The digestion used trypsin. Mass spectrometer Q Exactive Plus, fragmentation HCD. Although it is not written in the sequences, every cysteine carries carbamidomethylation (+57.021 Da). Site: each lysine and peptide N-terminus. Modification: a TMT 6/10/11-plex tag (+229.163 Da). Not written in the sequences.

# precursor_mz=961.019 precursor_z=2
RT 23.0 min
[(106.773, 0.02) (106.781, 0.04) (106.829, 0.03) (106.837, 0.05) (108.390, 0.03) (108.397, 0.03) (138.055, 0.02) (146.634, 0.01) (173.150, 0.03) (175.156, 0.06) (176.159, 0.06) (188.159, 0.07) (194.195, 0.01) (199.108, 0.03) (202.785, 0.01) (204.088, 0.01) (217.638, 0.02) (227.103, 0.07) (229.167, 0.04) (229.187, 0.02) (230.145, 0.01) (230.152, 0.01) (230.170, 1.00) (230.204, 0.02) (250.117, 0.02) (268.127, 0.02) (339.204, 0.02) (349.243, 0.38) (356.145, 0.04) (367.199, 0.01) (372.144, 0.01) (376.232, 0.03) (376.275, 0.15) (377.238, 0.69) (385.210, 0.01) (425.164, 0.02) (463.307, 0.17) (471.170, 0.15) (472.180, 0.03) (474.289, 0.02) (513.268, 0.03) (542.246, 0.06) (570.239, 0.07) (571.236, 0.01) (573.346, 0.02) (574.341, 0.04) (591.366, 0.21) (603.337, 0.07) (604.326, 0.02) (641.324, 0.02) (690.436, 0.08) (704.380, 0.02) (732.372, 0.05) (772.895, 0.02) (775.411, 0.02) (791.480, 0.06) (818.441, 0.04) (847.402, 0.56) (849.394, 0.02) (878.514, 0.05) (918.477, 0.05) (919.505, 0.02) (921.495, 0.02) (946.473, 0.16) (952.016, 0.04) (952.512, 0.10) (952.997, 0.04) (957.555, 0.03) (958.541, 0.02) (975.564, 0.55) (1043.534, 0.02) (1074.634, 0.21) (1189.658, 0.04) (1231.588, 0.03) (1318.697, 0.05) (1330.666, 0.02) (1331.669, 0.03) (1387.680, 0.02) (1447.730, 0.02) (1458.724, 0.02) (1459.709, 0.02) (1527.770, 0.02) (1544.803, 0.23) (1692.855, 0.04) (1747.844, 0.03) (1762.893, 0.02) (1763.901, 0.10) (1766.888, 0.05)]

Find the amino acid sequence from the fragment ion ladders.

The precursor ion (m/z 961.019, charge 2+) has a neutral mass of 1920.023 Da.

y-ion series, C-terminus onward, starting at 19.018 (water plus a proton):
y1 376.275: +357.257 = K(+229.16)
y2 463.307: +87.032 = S
y3 591.366: +128.059 = Q
y4 690.436: +99.070 = V
y5 791.480: +101.044 = T
y6 878.514: +87.034 = S
y7 975.564: +97.050 = P
y8 1074.634: +99.070 = V
y9 1189.658: +115.024 = D
y10 1318.697: +129.039 = E
y11 1447.730: +129.033 = E
y12 1544.803: +97.073 = P
From the end of the y ladder to the whole peptide (MH+): 376.23 = F with the terminal +229.16

b series, N-terminal end first, starting from the mass of a proton (1.007):
b1 377.238: +376.231 = F with the terminal +229.16
b2 474.289: +97.051 = P
b3 603.337: +129.048 = E
b4 732.372: +129.035 = E
b5 847.402: +115.030 = D
b6 946.473: +99.071 = V
b7 1043.534: +97.061 = P
b(n) 1330.666: +287.132 = possibly M + R, or T + W (order not shown)
b(n) 1458.724: +128.058 = Q
From the end of the b ladder to the whole peptide (MH+, less water): 444.30 = possibly K(+229.16) + S (order not shown)

Match = FPEEDVPSTVQSK, mass (calc.) = 1920.025 Da.

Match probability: 99%
Fragment ions: y1 (376.275), y2 (463.307), y3 (591.366), y4 (690.436), y5 (791.480), y6 (878.514), y7 (975.564), y8 (1074.634), y9 (1189.658), y10 (1318.697), y11 (1447.730), y12 (1544.803), y12 2+ (772.895), b1 (377.238), b2 (474.289), b3 (603.337), b4 (732.372), b5 (847.402), b6 (946.473), b7 (1043.534), b9 (1231.588), b10 (1330.666), b11 (1458.724), y3-H2O (573.346), y3-NH3 (574.341), y7-H2O (957.555), y7-NH3 (958.541), b12-H2O (1527.770), a1 (349.243), a4 (704.380), a6 (918.477), parent-H2O 2+ (952.016), parent-NH3 2+ (952.512), PE-CO internal (199.108), PE internal (227.103), PEE internal (356.145), VPST internal (385.210), PEED internal (471.170), PSTVQ internal (513.268), PEEDV internal (570.239), cleaved tag (230.170), b10 isotope (1331.669)